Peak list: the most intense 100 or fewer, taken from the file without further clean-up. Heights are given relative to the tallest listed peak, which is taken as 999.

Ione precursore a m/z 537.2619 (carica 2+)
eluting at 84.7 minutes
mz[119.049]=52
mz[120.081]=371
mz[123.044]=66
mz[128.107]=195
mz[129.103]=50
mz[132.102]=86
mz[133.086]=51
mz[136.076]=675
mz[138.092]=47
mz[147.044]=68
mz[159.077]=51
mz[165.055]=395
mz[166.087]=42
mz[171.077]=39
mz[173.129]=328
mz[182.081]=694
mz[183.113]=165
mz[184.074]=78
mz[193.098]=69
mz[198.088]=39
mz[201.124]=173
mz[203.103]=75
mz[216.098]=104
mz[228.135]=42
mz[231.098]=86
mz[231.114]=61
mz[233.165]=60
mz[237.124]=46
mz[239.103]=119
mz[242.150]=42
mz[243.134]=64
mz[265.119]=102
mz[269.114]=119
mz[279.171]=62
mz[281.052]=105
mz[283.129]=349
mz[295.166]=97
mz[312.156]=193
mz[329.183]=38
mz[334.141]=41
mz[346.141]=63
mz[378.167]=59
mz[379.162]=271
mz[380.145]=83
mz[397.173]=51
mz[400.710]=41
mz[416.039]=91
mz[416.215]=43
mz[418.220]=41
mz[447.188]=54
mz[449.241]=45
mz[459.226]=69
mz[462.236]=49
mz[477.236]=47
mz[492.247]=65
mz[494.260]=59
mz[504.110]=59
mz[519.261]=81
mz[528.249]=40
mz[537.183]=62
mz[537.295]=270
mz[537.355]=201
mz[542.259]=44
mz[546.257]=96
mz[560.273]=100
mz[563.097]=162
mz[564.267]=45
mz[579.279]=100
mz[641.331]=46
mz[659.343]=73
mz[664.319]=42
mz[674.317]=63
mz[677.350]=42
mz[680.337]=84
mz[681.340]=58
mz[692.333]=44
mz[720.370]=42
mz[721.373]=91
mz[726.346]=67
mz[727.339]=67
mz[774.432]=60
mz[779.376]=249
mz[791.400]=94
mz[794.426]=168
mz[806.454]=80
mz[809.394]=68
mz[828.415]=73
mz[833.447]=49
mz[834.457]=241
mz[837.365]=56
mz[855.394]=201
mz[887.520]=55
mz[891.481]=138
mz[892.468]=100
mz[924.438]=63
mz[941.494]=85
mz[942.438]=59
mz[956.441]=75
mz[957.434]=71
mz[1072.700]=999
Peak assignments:
182.081 y1
136.076 imm(Y)
120.081 imm(F)
283.129 y2
173.129 a2
379.162 y3-H2O
855.394 y7-H2O
312.156 b3-H2O
201.124 b2
183.113 b2-H2O
216.098 int(NT)
265.119 y2-H2O
579.279 y5-H2O
546.257 b5-H2O
791.400 b7
231.098 int(TE)
380.145 y3-NH3
956.441 y8-H2O
203.103 int(TE-CO)
659.343 b6-H2O
459.226 b4-H2O
726.346 y6-H2O
492.247 y4-H2O
378.167 int(TEF)
397.173 y3
462.236 int(FSLN)
477.236 b4
449.241 a4
564.267 b5
416.215 int(SLNT)
228.135 int(LN)
677.350 b6
198.088 int(NT-H2O)
329.183 int(LNT)
Top hit: VTEFSLNTY [near certain]
Elemental formula: C49H72N10O17; Monoisotopic mass: 1072.5077 Da; Matched intensity: 43%; From protein: Collagen alpha-3(VI) chain (COL6A3, P12111); Position in protein: 688-696; Species: Homo sapiens; Residues whose order the peaks leave open: V1-T2, E3-F4

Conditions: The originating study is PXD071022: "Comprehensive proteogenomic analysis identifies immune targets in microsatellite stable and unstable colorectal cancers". Species of origin: Homo sapiens. Note that the peptides were measured with no protease digestion. Spectrometer: Orbitrap Ascend.